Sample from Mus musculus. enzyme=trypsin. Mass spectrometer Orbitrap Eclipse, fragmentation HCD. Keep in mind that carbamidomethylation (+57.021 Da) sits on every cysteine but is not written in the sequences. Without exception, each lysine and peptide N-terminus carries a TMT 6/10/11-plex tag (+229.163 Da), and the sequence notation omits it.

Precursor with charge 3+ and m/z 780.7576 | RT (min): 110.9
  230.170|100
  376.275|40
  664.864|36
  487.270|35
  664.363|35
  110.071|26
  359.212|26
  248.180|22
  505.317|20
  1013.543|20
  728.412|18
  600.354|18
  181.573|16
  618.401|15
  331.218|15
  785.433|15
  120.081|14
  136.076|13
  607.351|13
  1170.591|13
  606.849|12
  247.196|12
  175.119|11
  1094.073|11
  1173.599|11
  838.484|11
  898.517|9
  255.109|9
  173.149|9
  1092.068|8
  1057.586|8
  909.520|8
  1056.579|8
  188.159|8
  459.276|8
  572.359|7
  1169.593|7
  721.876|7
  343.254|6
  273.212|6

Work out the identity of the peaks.
376.275 = y1, 505.317 = y2, 618.401 = y3, 838.484 = y5, 909.520 = y6, 606.849 = y8^2+, 664.363 = y9^2+, 721.876 = y10^2+, 359.212 = b1, 487.270 = b2, 600.354 = b3, 728.412 = b4, 785.433 = b5, 898.517 = b6, 1013.543 = b7, 331.218 = a1, 459.276 = a2, 572.359 = a3, 120.081 = immonium F, 136.076 = immonium Y, 230.170 = cleaved tag, 607.351 = y8^2+ 13C, 664.864 = y9^2+ 13C

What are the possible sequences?
1. EQLQGLN(+0.98)DRFAGYIEK, near certain